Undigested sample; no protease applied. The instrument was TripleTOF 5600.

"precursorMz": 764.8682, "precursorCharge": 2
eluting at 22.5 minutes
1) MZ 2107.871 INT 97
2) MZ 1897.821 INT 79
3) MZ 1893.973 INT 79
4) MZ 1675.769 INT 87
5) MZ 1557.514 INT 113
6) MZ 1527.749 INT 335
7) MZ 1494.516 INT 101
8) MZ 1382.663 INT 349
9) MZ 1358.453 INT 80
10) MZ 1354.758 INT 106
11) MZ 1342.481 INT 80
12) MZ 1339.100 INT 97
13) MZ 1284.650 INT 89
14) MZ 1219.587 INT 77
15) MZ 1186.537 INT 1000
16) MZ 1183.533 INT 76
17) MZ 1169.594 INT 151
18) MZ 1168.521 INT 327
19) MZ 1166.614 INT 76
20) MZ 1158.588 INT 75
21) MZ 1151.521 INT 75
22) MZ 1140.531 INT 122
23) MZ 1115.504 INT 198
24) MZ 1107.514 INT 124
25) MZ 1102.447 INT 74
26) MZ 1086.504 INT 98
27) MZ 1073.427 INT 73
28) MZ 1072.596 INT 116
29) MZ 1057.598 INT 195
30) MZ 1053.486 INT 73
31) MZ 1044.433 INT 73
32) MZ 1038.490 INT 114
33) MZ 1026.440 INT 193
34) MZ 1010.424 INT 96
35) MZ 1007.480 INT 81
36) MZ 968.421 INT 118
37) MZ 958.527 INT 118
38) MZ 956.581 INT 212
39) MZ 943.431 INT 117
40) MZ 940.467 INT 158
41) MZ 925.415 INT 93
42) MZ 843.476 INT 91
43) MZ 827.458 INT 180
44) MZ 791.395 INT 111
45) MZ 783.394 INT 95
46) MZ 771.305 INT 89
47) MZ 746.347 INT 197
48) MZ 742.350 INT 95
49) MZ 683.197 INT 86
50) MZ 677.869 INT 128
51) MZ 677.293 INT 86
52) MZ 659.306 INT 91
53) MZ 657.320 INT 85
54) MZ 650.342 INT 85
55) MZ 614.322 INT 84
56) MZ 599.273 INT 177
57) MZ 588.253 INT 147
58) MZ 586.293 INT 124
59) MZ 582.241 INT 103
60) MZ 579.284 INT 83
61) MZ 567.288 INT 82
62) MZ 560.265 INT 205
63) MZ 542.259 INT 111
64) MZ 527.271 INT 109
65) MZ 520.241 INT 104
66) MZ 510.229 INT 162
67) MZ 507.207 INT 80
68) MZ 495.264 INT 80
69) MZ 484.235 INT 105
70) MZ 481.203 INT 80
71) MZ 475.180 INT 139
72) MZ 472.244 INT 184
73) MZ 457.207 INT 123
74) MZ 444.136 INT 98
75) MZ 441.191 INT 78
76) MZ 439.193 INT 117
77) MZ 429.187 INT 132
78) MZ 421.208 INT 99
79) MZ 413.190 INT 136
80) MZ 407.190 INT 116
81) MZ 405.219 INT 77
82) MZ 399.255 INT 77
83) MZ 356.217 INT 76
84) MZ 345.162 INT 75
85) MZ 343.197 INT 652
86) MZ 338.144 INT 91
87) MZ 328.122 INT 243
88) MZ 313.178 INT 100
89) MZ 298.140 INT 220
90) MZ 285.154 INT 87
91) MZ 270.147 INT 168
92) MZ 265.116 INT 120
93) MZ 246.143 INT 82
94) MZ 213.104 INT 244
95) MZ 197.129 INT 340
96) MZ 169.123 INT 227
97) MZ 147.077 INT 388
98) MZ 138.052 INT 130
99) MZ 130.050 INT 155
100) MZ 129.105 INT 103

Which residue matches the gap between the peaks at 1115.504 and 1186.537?
Between the peaks lies a gap of 71.033, matching alanine (A), for which the residue mass is 71.037.

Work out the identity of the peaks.
147.08 -> y1+ +Q, 246.14 -> y2+ +V, 343.20 -> y3+ +P, 1169.59 -> y12+, 475.18 -> b4+, 742.35 -> b7+ +LPG, 943.43 -> b9+ +SN, 1115.50 -> b11+ +TA, 1186.54 -> b12+ +A, 1382.66 -> b14+ +PV, 130.05 -> y1-NH3+, 925.42 -> b9-H2O+, 1026.44 -> b10-H2O+, 1168.52 -> b12-H2O+, 457.21 -> int PGSNT

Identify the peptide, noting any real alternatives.
1. FPDDLPGSNTAAPVQ 99%